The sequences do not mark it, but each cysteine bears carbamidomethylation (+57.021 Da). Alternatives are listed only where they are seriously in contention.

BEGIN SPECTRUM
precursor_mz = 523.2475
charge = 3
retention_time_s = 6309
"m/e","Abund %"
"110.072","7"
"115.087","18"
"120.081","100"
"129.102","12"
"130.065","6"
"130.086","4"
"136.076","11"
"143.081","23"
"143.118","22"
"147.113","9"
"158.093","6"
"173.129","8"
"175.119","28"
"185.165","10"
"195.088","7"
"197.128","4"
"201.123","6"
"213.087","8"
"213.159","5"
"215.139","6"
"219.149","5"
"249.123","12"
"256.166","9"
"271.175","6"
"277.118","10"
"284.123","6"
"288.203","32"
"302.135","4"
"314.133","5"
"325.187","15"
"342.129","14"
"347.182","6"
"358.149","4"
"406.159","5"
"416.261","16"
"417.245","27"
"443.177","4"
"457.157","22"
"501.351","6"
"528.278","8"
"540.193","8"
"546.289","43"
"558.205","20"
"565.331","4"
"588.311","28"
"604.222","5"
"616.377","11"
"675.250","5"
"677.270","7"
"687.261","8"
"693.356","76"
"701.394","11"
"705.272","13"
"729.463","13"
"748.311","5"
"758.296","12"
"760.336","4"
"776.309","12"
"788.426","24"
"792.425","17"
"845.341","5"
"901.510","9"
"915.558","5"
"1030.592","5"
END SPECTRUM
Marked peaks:
| m/z | ion |
|---|---|
| 120.081 | immonium F |
| 693.356 | y5+ |
| 546.289 | y4+ |
| 288.203 | y2+ |
| 175.119 | y1+ |
| 417.245 | y3+ |
| 457.157 | int. PDED |
| 558.205 | b5+ |
| 792.425 | y6+ |
| 342.129 | int. PDE |
| 705.272 | b6+ |
| 776.309 | b7+ |
| 758.296 | b7-H2O+ |
| 249.123 | int. FE-CO |
| 277.118 | int. FE |
| 687.261 | b6-H2O+ |
| 540.193 | b5-H2O+ |
| 213.087 | int. PD |
| 528.278 | y4-H2O+ |
| 158.093 | y1-NH3+ |
| 271.175 | y2-NH3+ |
| 347.182 | y5++ |
| 604.222 | int. PDEDF |
| 406.159 | int. FEE |
| 748.311 | a7+ |
| 314.133 | b3+ |
| 443.177 | b4+ |
Possible peptides:
  TPDEDFAVFEEIR: 99%
Modifications: none; Formula: C70H102N16O25; Calculated monoisotopic mass: 1566.7202 Da; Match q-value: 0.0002; Protein match: Transferrin-like domain-containing protein (GEV33_008718, A0A8J6LC27); Taxon: Tenebrio molitor; Neutral mass: 1566.721 Da
Likely also present: GHYTEGAELVDSVLDVVRK (4+, m/z 522.53): y1+ 147.113, b2+ 195.088, b3+ 358.149, y4+ 501.351, y5+ 616.377, y6+ 729.463, b8+ 845.341, y8+ 915.558, y9+ 1030.592

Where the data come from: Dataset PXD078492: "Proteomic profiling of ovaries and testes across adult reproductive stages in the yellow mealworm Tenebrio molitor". Sample: Tenebrio molitor. Sample conditions: material: ovary; time: 1 days post-eclosion. Digestion enzyme: trypsin. MS instrument: Q Exactive HF | fragmentation: HCD.